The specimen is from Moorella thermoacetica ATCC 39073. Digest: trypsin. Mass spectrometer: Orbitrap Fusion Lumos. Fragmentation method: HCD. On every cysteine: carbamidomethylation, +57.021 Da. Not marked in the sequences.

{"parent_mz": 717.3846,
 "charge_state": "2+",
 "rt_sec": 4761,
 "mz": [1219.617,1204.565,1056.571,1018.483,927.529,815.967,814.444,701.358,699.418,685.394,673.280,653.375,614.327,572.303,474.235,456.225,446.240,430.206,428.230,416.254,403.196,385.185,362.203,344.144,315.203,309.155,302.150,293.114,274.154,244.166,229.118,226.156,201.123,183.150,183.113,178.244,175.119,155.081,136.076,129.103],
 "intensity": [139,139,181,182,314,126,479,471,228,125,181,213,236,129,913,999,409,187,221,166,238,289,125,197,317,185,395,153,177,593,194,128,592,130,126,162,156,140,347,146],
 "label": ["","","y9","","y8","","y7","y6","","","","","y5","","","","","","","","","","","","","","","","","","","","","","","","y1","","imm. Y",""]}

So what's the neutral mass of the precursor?
A neutral mass of 1432.755 Da follows from (m/z − 1.00728) × 2.

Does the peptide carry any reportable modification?
No, none.

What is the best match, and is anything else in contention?
1. LTYELLSPDLNR, 0.99

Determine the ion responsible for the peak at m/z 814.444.
m/z 814.444 is identified as y7, representing the last 7 residues (LSPDLNR), charge 1+.

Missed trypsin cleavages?
No missed cleavages.

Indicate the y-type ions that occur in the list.
y1, y5, y6, y7, y8 and y9.